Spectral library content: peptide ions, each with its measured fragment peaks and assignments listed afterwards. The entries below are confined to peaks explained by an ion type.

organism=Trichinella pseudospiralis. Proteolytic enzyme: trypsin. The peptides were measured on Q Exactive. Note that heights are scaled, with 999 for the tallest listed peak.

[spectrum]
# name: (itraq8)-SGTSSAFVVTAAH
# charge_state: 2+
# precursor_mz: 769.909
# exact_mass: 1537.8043
mass Intensity annotation
110.071 608 Imm-H
156.076 999 y1
173.091 27 int. TA
183.111 46 int. VT-H2O
201.122 30 int. VT
209.102 99 y2-H2O
227.113 251 y2
298.149 95 y3
392.239 74 b1
399.196 106 y4
449.261 30 b2
498.263 33 y5
550.307 39 b3
637.336 41 b4
706.361 49 b5-H2O
724.376 50 b5
777.404 70 b6-H2O
795.407 326 b6
914.480 62 a7
942.476 464 b7
1041.544 246 b8
1140.614 73 b9
1223.640 36 b10-H2O
1294.679 38 b11-H2O
1312.717 22 b11
How sure: 99%

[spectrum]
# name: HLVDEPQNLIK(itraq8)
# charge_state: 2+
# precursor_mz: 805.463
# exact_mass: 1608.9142
mass Intensity annotation
110.071 983 Imm-H
213.159 36 int. LV
223.154 999 a2
226.117 130 int. PQ
251.149 972 b2
332.206 433 b3-H2O
340.160 58 int. PQN
350.216 207 b3
451.312 528 y1
453.245 100 int. PQNL
465.243 206 b4
564.397 195 y2
594.284 211 b5
677.475 47 y3
791.525 58 y4
1016.621 237 y6
1260.676 42 y8
1359.782 46 y9
How sure: 99%

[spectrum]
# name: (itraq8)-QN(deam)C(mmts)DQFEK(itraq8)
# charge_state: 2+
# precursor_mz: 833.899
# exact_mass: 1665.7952
mass Intensity annotation
101.071 73 Imm-Q
393.088 81 int. C(mmts)DQ
405.270 211 a1
433.264 999 b1
451.315 566 y1
548.289 888 b2
580.353 201 y2
727.416 75 y3
812.312 299 b4
838.448 74 y4-NH3
940.373 120 b5
1119.503 185 y6
1120.497 189 y6 isotope
1216.488 107 b7
1234.532 212 y7
How sure: 99%

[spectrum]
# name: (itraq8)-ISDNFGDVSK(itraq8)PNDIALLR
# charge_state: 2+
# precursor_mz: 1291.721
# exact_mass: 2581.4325
mass Intensity annotation
175.118 437 y1
185.127 40 int. IA
271.176 64 y2-NH3
288.202 52 y2
327.128 46 int. PND
390.295 196 a1
401.286 49 y3
418.291 889 b1
472.323 183 y4
487.312 48 b2-H2O
505.321 175 b2
585.406 999 y5
620.352 401 b3
700.430 266 y6
734.390 164 b4
881.460 141 b5
911.527 528 y8
999.511 48 b13²⁺
1053.517 301 b7
1152.591 70 b8
1283.198 237 precursor-NH3²⁺
1343.827 68 y9
1430.862 133 y10
1529.935 246 y11
1530.929 273 y11 isotope
1963.069 66 y15
1964.072 130 y15 isotope
2165.116 69 y17
2166.115 128 y17 isotope
2278.212 130 b16-NH3
2279.204 206 b16-NH3 isotope
How sure: 99%